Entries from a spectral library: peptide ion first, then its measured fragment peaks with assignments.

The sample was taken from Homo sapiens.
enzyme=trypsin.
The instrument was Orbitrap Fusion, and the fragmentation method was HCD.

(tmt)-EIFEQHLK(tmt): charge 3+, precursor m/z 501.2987
472.297 / 100 "b2"; 801.420 / 66; 376.276 / 63 "y1"; 489.360 / 58 "y2"; 571.366 / 54; 110.071 / 52 "immonium H";
888.452 / 49; 876.468 / 43 "b5"; 748.408 / 37 "b4"; 615.358 / 37; 686.393 / 37; 359.213 / 35 "b1";
870.442 / 35; 230.170 / 25 "whole tag"; 619.365 / 25 "b3"; 702.389 / 25; 175.119 / 20; 932.443 / 19;
313.713 / 18 "y3²⁺"; 626.419 / 17 "y3"; 248.181 / 17; 388.230 / 16; 485.246 / 15; 817.418 / 15;
495.624 / 13 "precursor-NH3³⁺"; 120.081 / 13 "immonium F"; 444.302 / 13 "a2"; 513.241 / 11; 173.461 / 11; 848.472 / 10 "a5";
274.187 / 9; 507.265 / 9 "b6²⁺"; 231.061 / 8; 173.129 / 8; 765.435 / 8; 102.055 / 7 "immonium E";
229.093 / 7; 368.737 / 7; 523.344 / 7; 300.083 / 6; 101.071 / 6 "immonium Q"; 331.218 / 6 "a1";
720.415 / 6 "a4"; 369.229 / 6 "y4-NH3²⁺"; 860.461 / 6; 673.884 / 6; 706.325 / 6; 589.322 / 6;
471.293 / 5; 598.334 / 5; 371.204 / 5; 249.098 / 5; 221.104 / 5; 800.414 / 5;
136.075 / 5; 259.197 / 5; 543.370 / 5; 914.435 / 5; 203.066 / 5; 478.269 / 4;
495.293 / 4 "precursor-H2O³⁺"; 328.162 / 4; 634.376 / 4; 493.271 / 4
Match probability: 99%

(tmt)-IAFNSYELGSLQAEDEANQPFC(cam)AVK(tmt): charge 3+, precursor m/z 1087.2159
950.533 / 100 "y6"; 1054.542 / 53 "b7"; 376.275 / 41 "y1"; 922.024 / 35; 173.458 / 34; 1014.085 / 28;
1167.623 / 28 "b8"; 1078.602 / 28 "y7"; 978.565 / 23; 706.413 / 21 "y4"; 871.501 / 20; 475.344 / 19 "y2";
546.381 / 18 "y3"; 230.170 / 18 "whole tag"; 913.018 / 17; 969.559 / 17; 925.499 / 17 "b6"; 1293.667 / 16 "b10-H2O";
1311.677 / 16 "b10"; 762.434 / 16 "b5"; 1224.644 / 16 "b9"; 1192.637 / 15 "y8"; 1552.825 / 14 "b12"; 821.968 / 13;
675.402 / 13 "b4"; 857.506 / 11; 1061.561 / 11 "y7-NH3"; 978.063 / 11; 1424.756 / 10 "b11"; 764.943 / 10;
871.003 / 10; 1078.113 / 10; 921.526 / 10; 1406.755 / 9 "b11-H2O"; 853.480 / 9 "y5"; 764.443 / 8;
527.773 / 8; 821.464 / 8; 900.015 / 8; 475.771 / 7 "y6²⁺"; 414.291 / 7 "b2"; 1013.584 / 7;
316.112 / 7 "internal AED"; 708.404 / 6; 459.241 / 6; 405.161 / 6 "internal PFC(cam)"; 343.253 / 6 "b1"; 136.075 / 6 "immonium Y";
1263.671 / 6 "y9"; 1624.859 / 6 "b13 M+1"; 707.902 / 6; 242.150 / 6 "internal LQ"; 1026.545 / 6 "a7"; 744.425 / 6 "b5-H2O";
1392.716 / 6 "y10"; 476.196 / 6 "internal PFC(cam)A"; 1623.852 / 5 "b13"; 561.361 / 5 "b3"; 812.936 / 5; 530.793 / 5;
964.571 / 5; 612.827 / 5; 463.253 / 5; 1929.300 / 5
Match probability: 99%

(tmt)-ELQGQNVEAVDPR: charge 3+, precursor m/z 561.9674
272.172 / 100 "y2"; 535.829 / 67; 230.170 / 54 "whole tag"; 536.080 / 51; 600.356 / 32 "b3"; 686.347 / 24 "y6";
899.477 / 23 "b6"; 376.275 / 20; 248.181 / 19; 149.551 / 18; 785.435 / 18 "b5"; 472.297 / 15 "b2";
547.336 / 13; 657.378 / 11 "b4"; 173.455 / 10; 557.304 / 10 "y5"; 529.815 / 10; 110.071 / 10;
149.543 / 9; 417.601 / 9; 175.119 / 9 "y1"; 475.343 / 9; 149.537 / 8; 555.996 / 7;
149.557 / 7; 499.776 / 7; 529.318 / 7; 691.357 / 7; 535.579 / 6; 661.727 / 6;
450.243 / 6; 186.087 / 6; 489.322 / 6; 833.488 / 6; 757.442 / 6 "a5"; 149.564 / 5;
505.273 / 5; 704.337 / 5; 273.157 / 5; 283.104 / 5; 183.112 / 5; 359.213 / 4 "b1";
149.531 / 4; 604.391 / 4; 572.361 / 4 "a3"; 661.407 / 4; 768.962 / 4; 255.145 / 4 "y2-NH3";
819.480 / 4; 733.444 / 4; 625.897 / 4; 527.654 / 4; 419.735 / 3; 764.925 / 3;
300.682 / 3; 473.328 / 3; 908.401 / 3; 101.071 / 3 "immonium Q"; 186.124 / 3; 201.124 / 3;
149.570 / 3; 159.092 / 3; 133.043 / 3; 337.706 / 3
Match probability: 99%

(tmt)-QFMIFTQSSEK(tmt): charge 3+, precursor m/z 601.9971
749.423 / 100 "b4"; 636.338 / 86 "b3"; 679.383 / 75 "y4"; 592.351 / 48 "y3"; 120.081 / 47 "immonium F"; 376.276 / 42 "y1";
896.492 / 36 "b5"; 501.306 / 26; 550.840 / 19; 505.320 / 19 "y2"; 505.298 / 19 "b2"; 807.444 / 18 "y5";
477.325 / 17; 590.408 / 17; 230.170 / 15 "whole tag"; 692.313 / 15; 790.416 / 12 "y5-NH3"; 565.848 / 12;
703.492 / 12; 908.491 / 11 "y6"; 721.428 / 10 "a4"; 997.539 / 10 "b6"; 230.114 / 10 "internal TQ"; 465.787 / 9;
607.382 / 9; 358.229 / 9 "b1"; 309.160 / 8; 231.113 / 8 "internal FT-H2O"; 979.528 / 7 "b6-H2O"; 487.309 / 7 "y2-H2O";
395.219 / 7 "y5-H2O²⁺"; 661.372 / 7 "y4-H2O"; 248.181 / 6; 643.362 / 6; 608.341 / 6 "a3"; 868.495 / 6 "a5";
1001.605 / 6; 498.781 / 6; 101.071 / 6 "immonium Q"; 867.480 / 6; 249.123 / 5 "internal FT"; 805.398 / 5;
104.053 / 5 "immonium M"; 354.703 / 5; 499.276 / 5; 789.432 / 5 "y5-H2O"; 748.421 / 5; 635.337 / 4;
463.309 / 4; 610.378 / 4; 1100.675 / 4; 221.129 / 4 "internal FT-CO"; 119.082 / 4; 574.341 / 4 "y3-H2O";
738.436 / 4; 802.563 / 4; 318.672 / 3; 457.297 / 3; 678.380 / 3; 356.145 / 3;
173.455 / 3; 590.324 / 3; 227.103 / 3; 772.403 / 3
Match probability: 99%